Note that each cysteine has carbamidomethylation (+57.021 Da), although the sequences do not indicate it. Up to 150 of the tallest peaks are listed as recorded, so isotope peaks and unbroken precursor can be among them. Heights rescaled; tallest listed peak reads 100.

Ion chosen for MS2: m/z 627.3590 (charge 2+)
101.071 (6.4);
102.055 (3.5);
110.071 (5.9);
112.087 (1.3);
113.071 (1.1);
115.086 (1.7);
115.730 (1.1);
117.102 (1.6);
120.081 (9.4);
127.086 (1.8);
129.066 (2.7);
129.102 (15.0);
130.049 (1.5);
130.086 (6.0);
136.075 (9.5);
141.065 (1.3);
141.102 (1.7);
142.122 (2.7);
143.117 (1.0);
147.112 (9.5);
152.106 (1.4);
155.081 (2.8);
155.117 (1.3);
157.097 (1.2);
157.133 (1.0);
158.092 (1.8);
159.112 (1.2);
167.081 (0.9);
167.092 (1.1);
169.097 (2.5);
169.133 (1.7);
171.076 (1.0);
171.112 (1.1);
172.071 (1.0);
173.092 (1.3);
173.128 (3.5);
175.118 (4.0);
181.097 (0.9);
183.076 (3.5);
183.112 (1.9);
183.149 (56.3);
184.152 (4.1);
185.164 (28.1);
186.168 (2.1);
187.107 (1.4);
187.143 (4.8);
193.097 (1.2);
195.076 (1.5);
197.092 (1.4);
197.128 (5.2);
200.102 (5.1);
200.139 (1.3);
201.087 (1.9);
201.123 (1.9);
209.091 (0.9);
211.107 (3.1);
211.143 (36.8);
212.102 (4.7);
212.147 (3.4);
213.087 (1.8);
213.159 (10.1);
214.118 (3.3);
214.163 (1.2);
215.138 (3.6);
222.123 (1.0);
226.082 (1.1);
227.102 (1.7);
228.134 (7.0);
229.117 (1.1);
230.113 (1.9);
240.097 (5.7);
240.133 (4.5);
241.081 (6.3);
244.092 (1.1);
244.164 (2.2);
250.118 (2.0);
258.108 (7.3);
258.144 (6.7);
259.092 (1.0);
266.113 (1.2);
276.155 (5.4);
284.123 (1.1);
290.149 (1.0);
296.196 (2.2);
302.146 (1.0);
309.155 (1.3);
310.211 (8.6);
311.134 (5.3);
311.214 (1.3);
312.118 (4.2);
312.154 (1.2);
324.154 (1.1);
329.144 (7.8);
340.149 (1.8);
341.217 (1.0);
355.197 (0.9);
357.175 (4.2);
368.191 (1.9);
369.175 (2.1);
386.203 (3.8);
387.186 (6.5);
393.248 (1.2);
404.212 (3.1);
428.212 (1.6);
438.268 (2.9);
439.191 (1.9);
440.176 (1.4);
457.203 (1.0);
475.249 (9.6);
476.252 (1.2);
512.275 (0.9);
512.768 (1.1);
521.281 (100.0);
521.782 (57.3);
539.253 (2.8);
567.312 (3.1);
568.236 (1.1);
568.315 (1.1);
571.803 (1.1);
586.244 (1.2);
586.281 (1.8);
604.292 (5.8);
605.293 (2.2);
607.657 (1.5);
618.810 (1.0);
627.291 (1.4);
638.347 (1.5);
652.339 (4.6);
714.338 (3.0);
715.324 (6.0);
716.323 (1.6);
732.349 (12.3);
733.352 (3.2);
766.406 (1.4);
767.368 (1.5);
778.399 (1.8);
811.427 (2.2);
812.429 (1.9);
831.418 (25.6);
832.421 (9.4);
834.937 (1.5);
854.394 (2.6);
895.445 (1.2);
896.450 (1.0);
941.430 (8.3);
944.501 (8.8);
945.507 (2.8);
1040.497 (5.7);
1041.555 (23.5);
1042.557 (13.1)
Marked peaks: 101.071 is immonium Q; 102.055 is immonium E; 129.102 is y1-H2O; 130.086 is y1-NH3; 147.112 is y1; 169.133 is int. VP-CO; 173.092 is int. EA-CO; 183.076 is int. EA-H2O; 183.149 is int. PL-CO; 184.152 is int. PL-CO isotope; 185.164 is a2; 186.168 is a2 isotope; 197.128 is int. VP; 200.102 is int. AQ; 200.139 is int. VQ-CO; 201.087 is int. EA; 211.143 is int. PL; 212.147 is int. PL isotope; 213.159 is b2; 214.163 is b2 isotope; 228.134 is int. VQ; 230.113 is int. QE-CO; 240.097 is int. QE-H2O; 258.108 is int. QE; 258.144 is y2-H2O; 276.155 is y2; 310.211 is b3; 311.134 is int. QEA-H2O; 311.214 is b3 isotope; 329.144 is int. QEA; 341.217 is int. LVQ; 357.175 is int. VQE; 386.203 is y3-H2O; 387.186 is y3-NH3; 404.212 is y3; 428.212 is int. VQEA; 438.268 is int. PLVQ; 457.203 is int. QEAQ; 475.249 is y4; 476.252 is y4 isotope; 512.275 is y9-H2O^2+; 512.768 is y9-NH3^2+; 521.281 is y9^2+; 521.782 is y9^2+ isotope; 567.312 is int. PLVQE; 568.315 is int. PLVQE isotope; 586.281 is y5-H2O; 604.292 is y5; 605.293 is y5 isotope; 638.347 is int. PLVQEA; 714.338 is y6-H2O; 715.324 is y6-NH3; 716.323 is y6-NH3 isotope; 732.349 is y6; 733.352 is y6 isotope; 831.418 is y7; 832.421 is y7 isotope; 944.501 is y8; 945.507 is y8 isotope; 1041.555 is y9; 1042.557 is y9 isotope
Rank 1: LVPLVQEAQEK (99%)
Mods: none; Molecular formula: C56H96N14O18; Calculated monoisotopic mass: 1252.7027 Da; Matched intensity: 75%; Backbone bonds with an ion: 9 of 10; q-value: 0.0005; From protein: Ubiquitin carboxyl-terminal hydrolase (bma-ubh-4, A0A0K0J4C4); Position in protein: 295-305; Measured neutral mass: 1252.703 Da

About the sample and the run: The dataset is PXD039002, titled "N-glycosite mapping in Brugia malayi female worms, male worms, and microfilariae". The sample was sourced from Brugia malayi. Sample conditions: material: microfilariae; time: microfilariae; treatment: PNGase F deglycosylation in 18O water; extract: total tryptic peptides (no enrichment). Proteolysis was carried out with trypsin. The peptide ions were fragmented by HCD; the mass spectrometer was Q Exactive.